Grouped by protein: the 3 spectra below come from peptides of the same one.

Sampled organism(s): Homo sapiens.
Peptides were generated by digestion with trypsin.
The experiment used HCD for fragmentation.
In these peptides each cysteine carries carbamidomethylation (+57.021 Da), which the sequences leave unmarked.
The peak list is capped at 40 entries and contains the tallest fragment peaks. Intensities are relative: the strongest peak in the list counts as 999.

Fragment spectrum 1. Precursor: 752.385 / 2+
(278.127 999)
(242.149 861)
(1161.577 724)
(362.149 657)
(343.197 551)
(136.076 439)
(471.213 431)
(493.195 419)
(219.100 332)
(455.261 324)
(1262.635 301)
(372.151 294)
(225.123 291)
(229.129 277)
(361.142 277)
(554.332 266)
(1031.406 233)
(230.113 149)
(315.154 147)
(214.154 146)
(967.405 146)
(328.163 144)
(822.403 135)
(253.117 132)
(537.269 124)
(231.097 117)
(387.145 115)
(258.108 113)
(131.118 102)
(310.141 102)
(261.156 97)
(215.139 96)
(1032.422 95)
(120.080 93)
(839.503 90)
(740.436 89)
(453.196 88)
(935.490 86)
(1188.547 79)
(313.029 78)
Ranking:
* IQTPELGEVFQ[+0.9840]NK (90%)
* IQTPELGEVFQN[+0.9840]K (5%)
Too few site-determining ions to place the modification firmly.
Matched peaks (best match): 242.15 is b_2 | 1161.58 is y_10 | 343.20 is b_3 | 1262.64 is y_11 | 225.12 is b_2-NH3 | 214.15 is a_2 | 822.40 is y_7 | 537.27 is y_4 | 261.16 is y_2 | 120.08 is imm(F) | 935.49 is y_8

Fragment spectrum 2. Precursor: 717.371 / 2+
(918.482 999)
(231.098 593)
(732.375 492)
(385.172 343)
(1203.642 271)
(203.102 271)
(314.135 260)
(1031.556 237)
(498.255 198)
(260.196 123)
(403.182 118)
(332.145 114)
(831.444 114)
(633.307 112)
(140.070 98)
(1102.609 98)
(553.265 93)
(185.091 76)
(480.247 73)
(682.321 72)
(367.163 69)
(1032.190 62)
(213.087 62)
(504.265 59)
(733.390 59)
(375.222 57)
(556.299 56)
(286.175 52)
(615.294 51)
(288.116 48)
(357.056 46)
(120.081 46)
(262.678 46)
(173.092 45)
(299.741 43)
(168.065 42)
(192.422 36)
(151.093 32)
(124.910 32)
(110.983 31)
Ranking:
* TQ[+0.9840]TAISVVEEDLK (99%)
Matched peaks: 918.48 is y_8 | 231.10 is b_2 | 732.38 is y_6 | 385.17 is b_4-H2O | 1203.64 is y_11 | 203.10 is a_2 | 314.14 is b_3-H2O | 1031.56 is y_9 | 498.26 is b_5-H2O | 260.20 is y_2 | 403.18 is b_4 | 332.15 is b_3 | 831.44 is y_7 | 633.31 is y_5 | 1102.61 is y_10 | 213.09 is b_2-H2O | 504.27 is y_4 | 375.22 is y_3 | 286.18 is internal TAI | 615.29 is y_5-H2O | 173.09 is internal TA

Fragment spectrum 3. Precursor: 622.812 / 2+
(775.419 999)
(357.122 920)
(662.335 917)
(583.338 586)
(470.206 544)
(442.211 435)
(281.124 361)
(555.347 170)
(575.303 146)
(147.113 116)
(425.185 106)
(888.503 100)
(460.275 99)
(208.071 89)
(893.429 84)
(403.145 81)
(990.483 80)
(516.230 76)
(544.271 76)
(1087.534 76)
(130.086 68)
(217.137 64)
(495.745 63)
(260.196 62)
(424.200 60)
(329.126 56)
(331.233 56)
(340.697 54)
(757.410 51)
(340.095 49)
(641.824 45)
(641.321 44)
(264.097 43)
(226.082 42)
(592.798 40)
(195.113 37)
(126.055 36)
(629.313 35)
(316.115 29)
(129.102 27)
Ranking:
* [-17.0265]-QNMILSDEAIK (99%)
Matched peaks: 775.42 is y_7 | 357.12 is b_3 | 662.34 is y_6 | 470.21 is b_4 | 442.21 is a_4 | 575.30 is y_5 | 147.11 is y_1 | 888.50 is y_8 | 460.28 is y_4 | 208.07 is b_2-H2O | 403.15 is internal SDEA | 130.09 is y_1-NH3 | 260.20 is y_2 | 329.13 is a_3 | 331.23 is y_3 | 757.41 is y_7-H2O | 340.10 is b_3-NH3 | 226.08 is b_2 | 316.12 is internal DEA | 129.10 is y_1-H2O

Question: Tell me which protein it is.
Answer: Transport and Golgi organization protein 1 homolog (MIA3, Q5JRA6).